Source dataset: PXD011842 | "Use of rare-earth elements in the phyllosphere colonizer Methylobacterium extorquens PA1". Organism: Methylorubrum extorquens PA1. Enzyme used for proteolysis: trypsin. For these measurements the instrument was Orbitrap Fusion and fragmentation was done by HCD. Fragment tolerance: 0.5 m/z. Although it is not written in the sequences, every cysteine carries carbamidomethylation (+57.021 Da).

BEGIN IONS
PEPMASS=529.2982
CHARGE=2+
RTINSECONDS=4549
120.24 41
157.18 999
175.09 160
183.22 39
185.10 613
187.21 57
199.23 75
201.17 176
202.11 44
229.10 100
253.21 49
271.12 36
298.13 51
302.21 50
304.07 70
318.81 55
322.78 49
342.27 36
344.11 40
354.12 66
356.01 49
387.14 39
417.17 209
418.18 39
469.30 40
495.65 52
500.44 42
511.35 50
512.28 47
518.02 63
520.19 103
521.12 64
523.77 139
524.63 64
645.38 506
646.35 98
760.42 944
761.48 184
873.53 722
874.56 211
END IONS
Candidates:
1. ALIDDILER (high, 99%)
Modifications: none; Molecular formula: C46H80N12O16; Explained intensity: 76%; Backbone bonds with an ion: 6 of 8; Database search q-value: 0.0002; Stretches of unproven order: A1-L2, D5-I6
Marked peaks: 157.18 (a2); 175.09 (y1); 185.10 (b2); 298.13 (b3); 304.07 (y2); 417.17 (y3); 418.18 (y3 M+1); 520.19 (precursor-H2O^2); 645.38 (y5); 646.35 (y5 M+1); 760.42 (y6); 761.48 (y6 M+1); 873.53 (y7); 874.56 (y7 M+1)